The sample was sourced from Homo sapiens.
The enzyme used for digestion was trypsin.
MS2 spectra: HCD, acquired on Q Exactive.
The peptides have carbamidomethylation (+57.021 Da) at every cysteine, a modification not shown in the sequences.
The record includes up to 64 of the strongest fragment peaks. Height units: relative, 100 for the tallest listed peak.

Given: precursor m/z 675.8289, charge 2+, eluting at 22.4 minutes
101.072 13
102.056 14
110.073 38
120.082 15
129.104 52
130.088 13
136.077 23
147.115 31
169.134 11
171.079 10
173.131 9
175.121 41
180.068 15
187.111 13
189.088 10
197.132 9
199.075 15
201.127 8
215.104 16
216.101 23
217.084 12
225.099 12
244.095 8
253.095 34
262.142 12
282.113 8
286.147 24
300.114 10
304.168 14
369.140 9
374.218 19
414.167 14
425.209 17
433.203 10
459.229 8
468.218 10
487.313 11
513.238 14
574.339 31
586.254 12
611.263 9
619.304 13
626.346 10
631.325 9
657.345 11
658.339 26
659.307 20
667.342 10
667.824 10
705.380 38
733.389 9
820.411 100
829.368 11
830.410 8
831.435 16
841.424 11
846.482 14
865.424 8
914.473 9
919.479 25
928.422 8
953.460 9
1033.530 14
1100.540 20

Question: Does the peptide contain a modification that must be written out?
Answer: No, none.

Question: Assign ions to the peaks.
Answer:
immonium Q	101.072
a1	102.056
y1	175.121
a2	189.088
b2-18	199.075
b2	217.084
y3	374.218
b4-18	414.167
b5-18	513.238
y5	574.339
y6	705.380
y7	820.411
y8	919.479
y9	1033.530

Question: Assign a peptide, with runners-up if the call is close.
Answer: {"ESTNVDMSLAQR": "confident, 99%"}

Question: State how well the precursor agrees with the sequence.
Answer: Theoretical m/z = 675.8195, thus error = +13.8 ppm.